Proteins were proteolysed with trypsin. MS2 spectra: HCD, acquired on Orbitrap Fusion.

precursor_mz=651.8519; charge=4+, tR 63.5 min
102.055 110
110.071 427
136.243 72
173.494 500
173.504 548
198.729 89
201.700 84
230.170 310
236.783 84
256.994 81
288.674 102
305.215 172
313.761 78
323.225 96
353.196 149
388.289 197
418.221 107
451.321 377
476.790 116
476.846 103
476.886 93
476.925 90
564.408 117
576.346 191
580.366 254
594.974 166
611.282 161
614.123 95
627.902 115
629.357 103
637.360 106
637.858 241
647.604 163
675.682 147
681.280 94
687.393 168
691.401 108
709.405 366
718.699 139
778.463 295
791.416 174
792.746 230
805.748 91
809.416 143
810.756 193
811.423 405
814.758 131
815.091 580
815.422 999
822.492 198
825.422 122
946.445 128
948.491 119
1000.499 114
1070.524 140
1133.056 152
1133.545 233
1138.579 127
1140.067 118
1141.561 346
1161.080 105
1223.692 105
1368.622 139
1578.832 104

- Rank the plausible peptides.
  1) (tmtpro)-RDEEEEEEK(tmtpro)LEEK(tmtpro) 99%

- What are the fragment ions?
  [(102.055, "imm. E"), (288.674, "b2++"), (305.215, "intact tag"), (353.196, "b3++"), (451.321, "y1"), (576.346, "b2"), (580.366, "y2"), (594.974, "b9+++"), (611.282, "b7++"), (627.902, "y5++"), (647.604, "prec-NH3++++"), (675.682, "b11+++"), (691.401, "y3-H2O"), (709.405, "y3"), (718.699, "b12+++"), (822.492, "y4"), (946.445, "b5-NH3"), (948.491, "b10++")]

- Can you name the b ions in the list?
  b2, b3, b7, b9, b10, b11 and b12.

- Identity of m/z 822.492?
  The peak at m/z 822.492 is y4: the last 4 residues (LEEK), charge 1+.

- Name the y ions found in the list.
  y1, y2, y3, y4 and y5.

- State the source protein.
  Calnexin (Canx, P35564), residues 538 to 550.